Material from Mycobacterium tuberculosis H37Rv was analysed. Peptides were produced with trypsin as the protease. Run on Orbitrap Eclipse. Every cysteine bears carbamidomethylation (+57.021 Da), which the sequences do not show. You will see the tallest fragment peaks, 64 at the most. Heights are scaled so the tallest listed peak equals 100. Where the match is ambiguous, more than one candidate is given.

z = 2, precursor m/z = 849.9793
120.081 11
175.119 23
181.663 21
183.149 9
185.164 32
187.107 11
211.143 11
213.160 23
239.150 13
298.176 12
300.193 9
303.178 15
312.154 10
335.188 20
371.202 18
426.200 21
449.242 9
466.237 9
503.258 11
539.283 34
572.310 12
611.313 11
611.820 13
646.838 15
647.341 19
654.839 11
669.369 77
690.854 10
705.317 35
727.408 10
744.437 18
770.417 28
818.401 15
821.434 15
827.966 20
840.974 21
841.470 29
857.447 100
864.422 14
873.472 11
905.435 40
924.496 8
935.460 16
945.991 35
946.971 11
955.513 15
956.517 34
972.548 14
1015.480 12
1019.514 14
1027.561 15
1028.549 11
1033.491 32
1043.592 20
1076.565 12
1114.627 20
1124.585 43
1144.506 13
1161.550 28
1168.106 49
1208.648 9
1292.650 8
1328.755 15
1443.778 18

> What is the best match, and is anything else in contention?
VRDTLAAVEAISIAGGR
Confidence in the match: 99%

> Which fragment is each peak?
{"y1": 175.119, "b2-NH3": 239.150, "b3": 371.202, "b7": 727.408, "y8": 744.437, "p-H2O++": 840.974, "p-NH3++": 841.470, "y9": 873.472, "b9": 955.513, "y10": 972.548, "y11": 1043.592, "y12": 1114.627, "b12-H2O": 1208.648, "y14": 1328.755, "y15": 1443.778}

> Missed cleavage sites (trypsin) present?
1; cleavage was missed after R2.

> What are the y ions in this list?
y1, y8, y9, y10, y11, y12, y14 and y15.

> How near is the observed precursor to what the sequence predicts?
By calculation the m/z is 849.9785, which means an error of +1.0 ppm.